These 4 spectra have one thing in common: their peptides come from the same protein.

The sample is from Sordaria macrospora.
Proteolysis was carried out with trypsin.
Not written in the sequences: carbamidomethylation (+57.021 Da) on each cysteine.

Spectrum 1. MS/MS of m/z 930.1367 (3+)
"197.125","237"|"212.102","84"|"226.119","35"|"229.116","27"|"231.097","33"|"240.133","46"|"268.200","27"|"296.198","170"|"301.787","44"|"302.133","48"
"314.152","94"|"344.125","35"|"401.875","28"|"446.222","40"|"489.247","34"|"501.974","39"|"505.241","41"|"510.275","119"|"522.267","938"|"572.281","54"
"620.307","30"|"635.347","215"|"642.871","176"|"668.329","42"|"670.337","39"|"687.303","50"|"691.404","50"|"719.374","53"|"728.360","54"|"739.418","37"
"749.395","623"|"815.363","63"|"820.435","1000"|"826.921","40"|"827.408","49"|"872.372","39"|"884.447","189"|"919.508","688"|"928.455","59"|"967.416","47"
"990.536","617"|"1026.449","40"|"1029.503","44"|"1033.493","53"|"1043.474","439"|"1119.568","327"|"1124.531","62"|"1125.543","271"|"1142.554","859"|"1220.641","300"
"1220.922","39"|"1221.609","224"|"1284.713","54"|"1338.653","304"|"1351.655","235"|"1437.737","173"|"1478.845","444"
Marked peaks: int(ID) = 229.12, int(TE) = 231.10, int(VPV) = 296.20, int(TEA) = 302.13, y4-NH3 = 505.24, y4 = 522.27, b6 = 572.28, y5 = 635.35, b7 = 687.30, y6 = 749.40, b9 = 815.36, y7 = 820.44, y8 = 919.51, b10 = 928.46, y9 = 990.54, b11-NH3 = 1026.45, b11 = 1043.47, y10 = 1119.57, b12-H2O = 1124.53, b12-NH3 = 1125.54, b12 = 1142.55, y11 = 1220.64, b13-H2O = 1221.61, b14 = 1338.65, y12 = 1351.66, b15 = 1437.74
Proposed sequence: LGMNGVDGAIDVPVVMTEAVANLPYSR [secure, 99%]

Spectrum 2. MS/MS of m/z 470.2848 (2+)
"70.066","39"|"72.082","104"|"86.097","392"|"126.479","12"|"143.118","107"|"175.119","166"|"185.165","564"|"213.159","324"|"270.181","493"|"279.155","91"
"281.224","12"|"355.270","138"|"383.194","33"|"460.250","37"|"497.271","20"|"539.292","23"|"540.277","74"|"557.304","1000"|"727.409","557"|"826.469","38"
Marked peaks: immonium P = 70.07, immonium V = 72.08, immonium L/I = 86.10, y1 = 175.12, a2 = 185.17, b2 = 213.16, b3 = 270.18, y5++ = 279.16, int(PGLD) = 383.19, y4 = 460.25, y5-H2O = 539.29, y5-NH3 = 540.28, y5 = 557.30, y7 = 727.41, y8 = 826.47
Proposed sequence: LVGIPGLDR [secure, 99%]

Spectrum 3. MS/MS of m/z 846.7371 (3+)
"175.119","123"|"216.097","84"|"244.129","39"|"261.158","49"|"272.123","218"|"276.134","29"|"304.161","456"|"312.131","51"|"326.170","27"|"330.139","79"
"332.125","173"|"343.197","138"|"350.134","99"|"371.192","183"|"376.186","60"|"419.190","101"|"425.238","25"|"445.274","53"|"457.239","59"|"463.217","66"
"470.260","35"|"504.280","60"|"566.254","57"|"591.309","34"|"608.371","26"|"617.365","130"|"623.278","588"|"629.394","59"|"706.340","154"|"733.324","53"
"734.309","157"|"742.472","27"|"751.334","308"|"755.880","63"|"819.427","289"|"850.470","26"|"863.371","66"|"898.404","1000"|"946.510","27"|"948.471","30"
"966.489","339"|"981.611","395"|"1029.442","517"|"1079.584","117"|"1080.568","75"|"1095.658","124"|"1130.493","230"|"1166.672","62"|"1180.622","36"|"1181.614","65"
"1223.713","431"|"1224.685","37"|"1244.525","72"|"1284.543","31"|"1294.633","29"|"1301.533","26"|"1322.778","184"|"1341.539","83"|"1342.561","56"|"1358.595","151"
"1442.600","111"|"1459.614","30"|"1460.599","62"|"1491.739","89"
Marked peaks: y1 = 175.12, int(NT) = 216.10, int(KD) = 244.13, int(FL) = 261.16, int(FQ) = 276.13, y2 = 304.16, int(TGGN) = 330.14, b3-H2O = 332.13, b3 = 350.13, int(DIF) = 376.19, y3 = 419.19, b4 = 463.22, int(FLKD) = 504.28, y4 = 566.25, b5 = 591.31, y5 = 623.28, b6 = 706.34, y6-H2O = 733.32, y6-NH3 = 734.31, y6 = 751.33, b7 = 819.43, y7 = 898.40, b8-H2O = 948.47, b8 = 966.49, y8 = 1029.44, b9 = 1079.58, y9 = 1130.49, b10 = 1180.62, y10 = 1244.53, y11-NH3 = 1284.54, y12-NH3 = 1341.54, y13-NH3 = 1442.60, y13 = 1459.61, b14-H2O = 1491.74
Proposed sequence: DSFLKDIFLTGGNTMFQGFDER [secure, 99%]
Likely co-fragmented peptide: VGDVVGANPAAILAALNK, 2+, precursor 846.98. Ions: b3 = 272.12, b4 = 371.19, y4 = 445.27, b5 = 470.26, y6 = 629.39, y10 = 981.61, y13 = 1223.71, y14 = 1322.78

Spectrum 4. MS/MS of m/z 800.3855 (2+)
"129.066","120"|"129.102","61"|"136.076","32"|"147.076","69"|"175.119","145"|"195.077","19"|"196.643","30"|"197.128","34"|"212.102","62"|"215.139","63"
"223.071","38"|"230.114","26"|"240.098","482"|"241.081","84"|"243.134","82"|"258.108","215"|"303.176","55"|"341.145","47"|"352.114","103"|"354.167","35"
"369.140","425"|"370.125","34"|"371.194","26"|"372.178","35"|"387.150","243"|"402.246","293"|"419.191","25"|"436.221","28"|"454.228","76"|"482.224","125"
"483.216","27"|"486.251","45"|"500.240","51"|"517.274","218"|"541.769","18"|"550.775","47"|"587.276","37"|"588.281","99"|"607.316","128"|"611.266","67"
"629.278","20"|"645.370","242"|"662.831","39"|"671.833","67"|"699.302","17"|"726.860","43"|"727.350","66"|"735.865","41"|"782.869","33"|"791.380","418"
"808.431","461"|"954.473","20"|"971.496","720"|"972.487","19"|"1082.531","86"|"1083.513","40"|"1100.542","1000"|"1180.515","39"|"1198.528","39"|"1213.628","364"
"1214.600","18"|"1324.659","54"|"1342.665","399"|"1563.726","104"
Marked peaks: immonium Y = 136.08, y1 = 175.12, int(EI-CO) = 215.14, a2 = 230.11, b2-H2O = 240.10, b2-NH3 = 241.08, int(EI) = 243.13, b2 = 258.11, y2 = 303.18, int(EIE-H2O) = 354.17, b3-H2O = 369.14, b3-NH3 = 370.13, int(QEI) = 371.19, int(EIE) = 372.18, b3 = 387.15, y3 = 402.25, b4-H2O = 482.22, y7++ = 486.25, b4 = 500.24, y4 = 517.27, y8-H2O++ = 541.77, y8++ = 550.78, y9++ = 607.32, b5-H2O = 611.27, b5 = 629.28, y5 = 645.37, y10-H2O++ = 662.83, y10++ = 671.83, y11-H2O++ = 726.86, y11-NH3++ = 727.35, y11++ = 735.87, prec-H2O++ = 791.38, y6 = 808.43, y7-NH3 = 954.47, y7 = 971.50, y8-H2O = 1082.53, b8 = 1083.51, y8 = 1100.54, b9-H2O = 1180.52, b9 = 1198.53, y9 = 1213.63, y10-H2O = 1324.66, y10 = 1342.67
Proposed sequence: EQEIEYYKDVQR [secure, 99%]

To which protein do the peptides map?
ARP5 protein (SMACR_00961, A0A8S8ZTG8).

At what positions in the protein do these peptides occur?
LGMNGVDGAIDVPVVMTEAVANLPYSR (140-166), EQEIEYYKDVQR (341-352), LVGIPGLDR (664-672), DSFLKDIFLTGGNTMFQGFDER (673-694).

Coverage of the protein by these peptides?
Coverage 9% (70/776 residues).